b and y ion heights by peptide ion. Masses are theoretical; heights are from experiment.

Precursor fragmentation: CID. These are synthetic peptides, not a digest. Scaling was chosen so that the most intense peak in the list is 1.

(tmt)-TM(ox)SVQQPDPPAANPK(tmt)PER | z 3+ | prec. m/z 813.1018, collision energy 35
1132.551 Th, 1.000 b8+
1132.093 Th, 0.087 b17++
920.471 Th, 0.087 b6+
792.412 Th, 0.783 b5+
759.417 Th, 0.043 y12++
604.851 Th, 0.043 y9++

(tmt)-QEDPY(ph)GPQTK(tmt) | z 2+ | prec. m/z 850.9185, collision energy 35
1343.608 Th, 0.010 y9+
1325.561 Th, 0.020 b9+
1224.514 Th, 0.030 b8+
1214.566 Th, 0.050 y8+
1099.539 Th, 0.690 y7+
1002.486 Th, 0.100 y6+
999.402 Th, 0.010 b6+
942.381 Th, 0.030 b5+
759.456 Th, 0.090 y5+
702.435 Th, 0.050 y4+
699.351 Th, 0.020 b4+
672.308 Th, 0.010 y9++
607.786 Th, 0.010 y8++
605.382 Th, 0.010 y3+
602.298 Th, 1.000 b3+
487.271 Th, 0.090 b2+
477.323 Th, 0.050 y2+
376.276 Th, 0.070 y1+
358.229 Th, 0.050 b1+

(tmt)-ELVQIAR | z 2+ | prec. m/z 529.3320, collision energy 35
883.545 Th, 0.520 b6+
812.508 Th, 0.450 b5+
699.451 Th, 1.000 y6+
586.367 Th, 0.130 y5+
571.365 Th, 0.330 b3+
487.299 Th, 0.090 y4+
472.297 Th, 0.260 b2+
359.240 Th, 0.280 y3+
246.156 Th, 0.020 y2+
175.119 Th, 0.230 y1+

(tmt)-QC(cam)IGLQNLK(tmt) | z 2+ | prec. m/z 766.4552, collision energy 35
1174.682 Th, 0.600 y8+
1156.635 Th, 0.330 b8+
1043.551 Th, 0.320 b7+
1014.651 Th, 0.320 y7+
929.508 Th, 0.340 b6+
901.567 Th, 1.000 y6+
844.545 Th, 0.190 y5+
801.449 Th, 0.300 b5+
731.461 Th, 0.320 y4+
688.365 Th, 0.400 b4+
631.344 Th, 0.380 b3+
603.403 Th, 0.670 y3+
587.844 Th, 0.020 y8++
518.259 Th, 0.540 b2+
489.360 Th, 0.240 y2+
376.276 Th, 0.430 y1+
358.229 Th, 0.330 b1+

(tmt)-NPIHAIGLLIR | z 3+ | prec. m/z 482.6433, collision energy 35
892.573 Th, 0.110 y8+
762.446 Th, 0.010 b5+
755.514 Th, 0.530 y7+
691.409 Th, 0.050 b4+
684.477 Th, 0.570 y6+
636.406 Th, 0.030 b10++
579.863 Th, 0.050 b9++
571.393 Th, 0.780 y5+
554.350 Th, 0.870 b3+
551.858 Th, 0.010 y10++
523.321 Th, 0.130 b8++
514.371 Th, 0.110 y4+
466.779 Th, 0.270 b7++
446.790 Th, 0.550 y8++
441.266 Th, 0.050 b2+
438.269 Th, 0.370 b6++
401.287 Th, 0.070 y3+
381.727 Th, 0.970 b5++
346.208 Th, 1.000 b4++
344.213 Th, 0.150 b1+
342.742 Th, 0.020 y6++
288.203 Th, 0.030 y2+
175.119 Th, 0.030 y1+

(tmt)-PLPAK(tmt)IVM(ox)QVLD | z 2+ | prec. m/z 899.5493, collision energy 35
1358.792 Th, 0.130 y10+
1324.843 Th, 0.020 b8+
1261.739 Th, 0.010 y9+
1190.702 Th, 0.010 y8+
1177.807 Th, 0.100 b7+
1078.739 Th, 0.060 b6+
965.655 Th, 0.040 b5+
833.444 Th, 0.810 y7+
776.488 Th, 1.000 b10++
736.441 Th, 0.010 y11++
726.954 Th, 0.450 b9++
662.925 Th, 0.070 b8++
631.373 Th, 0.070 y9++
608.397 Th, 0.030 b4+
589.407 Th, 0.170 b7++
539.873 Th, 0.070 b6++
440.307 Th, 0.160 b2+

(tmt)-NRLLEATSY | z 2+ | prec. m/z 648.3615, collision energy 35
1114.642 Th, 0.058 b8+
1027.610 Th, 0.159 b7+
952.510 Th, 0.043 y8+
926.562 Th, 0.188 b6+
855.525 Th, 0.203 b5+
796.409 Th, 0.014 y7+
726.482 Th, 0.130 b4+
613.398 Th, 0.058 b3+
570.241 Th, 0.014 y5+
557.825 Th, 1.000 b8++
514.309 Th, 0.667 b7++
500.314 Th, 0.333 b2+
463.785 Th, 0.290 b6++
441.198 Th, 0.014 y4+
428.266 Th, 0.739 b5++
370.161 Th, 0.029 y3+
363.745 Th, 0.130 b4++
344.213 Th, 0.029 b1+
269.113 Th, 0.203 y2+

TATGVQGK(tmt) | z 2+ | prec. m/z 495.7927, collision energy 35
818.493 Th, 0.030 y6+
717.446 Th, 0.140 y5+
660.424 Th, 0.070 y4+
615.310 Th, 0.030 b7+
561.356 Th, 1.000 y3+
558.288 Th, 0.190 b6+
445.269 Th, 0.020 y7++
433.297 Th, 0.740 y2+
430.230 Th, 0.410 b5+
409.750 Th, 0.920 y6++
376.276 Th, 0.120 y1+
359.226 Th, 0.020 y5++
331.161 Th, 0.040 b4+
330.716 Th, 0.020 y4++
274.140 Th, 0.030 b3+
173.092 Th, 0.020 b2+